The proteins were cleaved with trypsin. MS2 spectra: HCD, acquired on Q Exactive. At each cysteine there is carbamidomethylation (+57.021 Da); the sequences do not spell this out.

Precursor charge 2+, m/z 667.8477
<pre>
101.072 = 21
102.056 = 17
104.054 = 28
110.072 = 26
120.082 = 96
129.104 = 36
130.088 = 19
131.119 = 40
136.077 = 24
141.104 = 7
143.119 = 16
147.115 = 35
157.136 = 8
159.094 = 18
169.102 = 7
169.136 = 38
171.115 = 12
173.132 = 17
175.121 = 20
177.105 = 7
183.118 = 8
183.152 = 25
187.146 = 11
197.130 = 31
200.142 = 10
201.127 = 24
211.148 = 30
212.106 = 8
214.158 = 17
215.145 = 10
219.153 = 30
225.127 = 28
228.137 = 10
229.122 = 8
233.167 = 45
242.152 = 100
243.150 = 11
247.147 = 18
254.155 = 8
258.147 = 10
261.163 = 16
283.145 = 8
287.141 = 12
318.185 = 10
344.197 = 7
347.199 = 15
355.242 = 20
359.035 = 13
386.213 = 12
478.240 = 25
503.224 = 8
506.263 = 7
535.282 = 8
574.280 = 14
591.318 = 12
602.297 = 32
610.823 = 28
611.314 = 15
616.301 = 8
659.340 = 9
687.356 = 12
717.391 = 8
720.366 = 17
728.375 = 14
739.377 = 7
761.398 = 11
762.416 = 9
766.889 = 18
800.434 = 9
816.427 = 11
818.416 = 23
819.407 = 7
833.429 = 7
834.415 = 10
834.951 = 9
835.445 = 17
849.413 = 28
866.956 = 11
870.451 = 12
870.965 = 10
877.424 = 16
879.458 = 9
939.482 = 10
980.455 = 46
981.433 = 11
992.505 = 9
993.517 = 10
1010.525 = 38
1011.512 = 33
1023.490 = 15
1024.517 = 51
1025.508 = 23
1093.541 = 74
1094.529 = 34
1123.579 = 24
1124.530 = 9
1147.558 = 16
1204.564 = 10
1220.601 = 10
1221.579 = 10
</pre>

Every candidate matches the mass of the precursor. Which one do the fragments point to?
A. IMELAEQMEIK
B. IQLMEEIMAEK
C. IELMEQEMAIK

Answer: B, IQLMEEIMAEK. Ion matches (b and y): 2 for A, 9 for B and 4 for C.

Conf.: very strong
Annotated peaks: 242.15 [b2], 1093.54 [y9], 980.46 [y8], 129.10 [y1-H2O], 147.12 [y1], 602.30 [y10-H2O^2+], 225.13 [b2-NH3], 104.05 [immonium M], 849.41 [y7], 478.24 [y4], 101.07 [immonium Q], 355.24 [b3], 130.09 [y1-NH3], 720.37 [y6], 214.16 [a2], 102.06 [immonium E], 347.20 [y3], 591.32 [y5], 1204.56 [y10-NH3], 258.15 [y2-H2O], 659.34 [prec-NH3^2+], 503.22 [internal LMEE]